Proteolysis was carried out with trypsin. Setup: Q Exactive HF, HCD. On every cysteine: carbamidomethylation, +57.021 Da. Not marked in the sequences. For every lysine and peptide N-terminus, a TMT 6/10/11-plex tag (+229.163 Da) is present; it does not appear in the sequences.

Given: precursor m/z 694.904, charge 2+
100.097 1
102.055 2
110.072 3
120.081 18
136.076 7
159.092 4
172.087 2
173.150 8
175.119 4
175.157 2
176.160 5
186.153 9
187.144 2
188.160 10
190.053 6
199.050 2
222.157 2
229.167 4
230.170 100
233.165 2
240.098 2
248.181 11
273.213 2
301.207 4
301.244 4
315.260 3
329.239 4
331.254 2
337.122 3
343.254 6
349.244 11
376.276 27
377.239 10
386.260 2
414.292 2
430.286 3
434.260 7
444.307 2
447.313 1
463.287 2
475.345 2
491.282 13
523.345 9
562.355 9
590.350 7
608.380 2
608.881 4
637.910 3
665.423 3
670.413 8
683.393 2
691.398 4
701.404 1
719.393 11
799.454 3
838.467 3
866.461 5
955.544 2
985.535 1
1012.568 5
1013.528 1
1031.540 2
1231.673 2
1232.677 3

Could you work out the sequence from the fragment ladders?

Precursor m/z 694.904, charge 2+, neutral mass 1387.793 Da.

In the y series, reading runs from the C-terminus and begins at water plus a proton (19.018):
y1 376.276: +357.258 = K(+229.16)
y2 523.345: +147.069 = F
y3 670.413: +147.068 = F
y4 799.454: +129.041 = E
y? 955.544: +156.090 = a gap that may be R, or G + V (this step gives no order)
y? 1012.568: +57.024 = G
From the last y ion up to MH+: 376.23 = F with the terminal +229.16

Start at 1.007 (a proton) and follow the b series from the N-terminus:
b1 377.239: +376.232 = F with the terminal +229.16
b2 434.260: +57.021 = G
b3 491.282: +57.022 = G
b4 590.350: +99.068 = V
b5 719.393: +129.043 = E
b6 866.461: +147.068 = F
b7 1013.528: +147.067 = F
From the final b ion to the whole peptide (MH+ minus water): 357.26 = K(+229.16)

The match is the peptide FGGVEFFK. Its calculated mass is 1387.791 Da.

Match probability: 0.99
Matched peaks:
mz,ion
376.28,y1
523.35,y2
670.41,y3
799.45,y4
955.54,y6
1012.57,y7
377.24,b1
434.26,b2
491.28,b3
590.35,b4
719.39,b5
866.46,b6
1013.53,b7
349.24,a1
463.29,a3
562.36,a4
691.40,a5
838.47,a6
985.54,a7
102.06,Imm-E
120.08,Imm-F
230.17,intact tag